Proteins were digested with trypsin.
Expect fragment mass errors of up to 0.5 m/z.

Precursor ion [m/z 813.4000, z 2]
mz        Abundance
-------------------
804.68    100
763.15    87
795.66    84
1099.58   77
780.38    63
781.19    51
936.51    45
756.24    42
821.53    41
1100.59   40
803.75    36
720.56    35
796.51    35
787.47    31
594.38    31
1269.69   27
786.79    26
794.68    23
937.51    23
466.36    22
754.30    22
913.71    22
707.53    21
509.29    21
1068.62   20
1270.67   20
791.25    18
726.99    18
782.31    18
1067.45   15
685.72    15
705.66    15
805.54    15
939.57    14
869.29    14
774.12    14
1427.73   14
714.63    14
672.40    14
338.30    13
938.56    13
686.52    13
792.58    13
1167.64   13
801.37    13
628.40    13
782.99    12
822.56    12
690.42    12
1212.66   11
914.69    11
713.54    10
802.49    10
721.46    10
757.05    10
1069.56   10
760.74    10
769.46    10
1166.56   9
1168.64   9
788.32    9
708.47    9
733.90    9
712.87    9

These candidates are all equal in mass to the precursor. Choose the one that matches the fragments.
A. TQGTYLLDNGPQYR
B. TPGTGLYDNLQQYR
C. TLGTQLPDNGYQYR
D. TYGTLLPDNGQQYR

Candidate B, TPGTGLYDNLQQYR. Matched ions (b and y): 4 for A, 15 for B, 4 for C and 4 for D.

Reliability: 0.99
Fragment annotation: 338.30 = y2, 466.36 = y3, 594.38 = y4, 707.53 = y5, 821.53 = y6, 936.51 = y7, 1099.58 = y8, 1212.66 = y9, 1269.69 = y10, 1427.73 = y12, 714.63 = y12++, 763.15 = y13++, 690.42 = b7, 509.29 = b6-H2O, 672.40 = b7-H2O, 787.47 = b8-H2O, 804.68 = prec-H2O++, 708.47 = y5 isotope, 788.32 = b8-H2O isotope, 822.56 = y6 isotope, 937.51 = y7 isotope, 1100.59 = y8 isotope